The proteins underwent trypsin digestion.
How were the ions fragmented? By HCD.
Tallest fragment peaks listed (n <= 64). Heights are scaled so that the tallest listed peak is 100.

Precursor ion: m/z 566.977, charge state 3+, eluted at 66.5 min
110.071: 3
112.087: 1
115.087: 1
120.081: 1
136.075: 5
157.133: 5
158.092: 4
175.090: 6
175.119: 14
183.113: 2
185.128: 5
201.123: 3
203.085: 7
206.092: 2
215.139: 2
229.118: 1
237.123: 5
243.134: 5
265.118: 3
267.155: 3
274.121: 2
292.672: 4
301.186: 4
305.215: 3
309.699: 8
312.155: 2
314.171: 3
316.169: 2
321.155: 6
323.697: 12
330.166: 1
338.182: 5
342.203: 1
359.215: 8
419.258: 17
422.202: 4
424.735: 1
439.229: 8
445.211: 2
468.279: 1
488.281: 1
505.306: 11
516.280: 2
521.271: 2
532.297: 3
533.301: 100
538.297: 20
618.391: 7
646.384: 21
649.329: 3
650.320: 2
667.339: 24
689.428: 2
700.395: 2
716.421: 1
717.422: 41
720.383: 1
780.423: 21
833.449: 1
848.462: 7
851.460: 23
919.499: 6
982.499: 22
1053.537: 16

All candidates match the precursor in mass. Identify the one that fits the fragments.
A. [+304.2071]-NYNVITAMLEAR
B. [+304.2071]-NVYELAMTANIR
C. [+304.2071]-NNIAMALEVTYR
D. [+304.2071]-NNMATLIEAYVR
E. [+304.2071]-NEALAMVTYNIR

The answer is [+304.2071]-NNIAMALEVTYR, option C.

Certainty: high, 99%
Peak assignments: 533.301 = b2+; 717.422 = b4+; 667.339 = y5+; 851.460 = y7+; 982.499 = y8+; 780.423 = y6+; 646.384 = b3+; 538.297 = y4+; 419.258 = b1+; 1053.537 = y9+; 175.119 = y1+; 505.306 = a2+; 439.229 = y3+; 618.391 = a3+; 203.085 = internal AM; 848.462 = b5+; 321.155 = y2-NH3+; 175.090 = internal AM-CO; 919.499 = b6+; 157.133 = internal IA-CO; 136.075 = imm Y; 237.123 = internal TY-CO; 338.182 = y2+; 243.134 = internal LE; 185.128 = internal IA; 422.202 = y3-NH3+; 158.092 = y1-NH3+; 649.329 = y5-H2O+; 201.123 = internal VT; 314.171 = internal ALE; 265.118 = internal TY; 305.215 = intact tag; 215.139 = internal LE-CO; 689.428 = a4+; 274.121 = internal AMA; 183.113 = internal VT-H2O; 445.211 = internal MALE; 700.395 = b4-NH3+; 316.169 = internal IAM; 312.155 = internal EVT-H2O; 650.320 = y5-NH3+; 521.271 = y4-NH3+; 112.087 = imm R-NH3; 330.166 = internal EVT; 342.203 = internal LEV; 833.449 = y7-H2O+; 229.118 = internal EV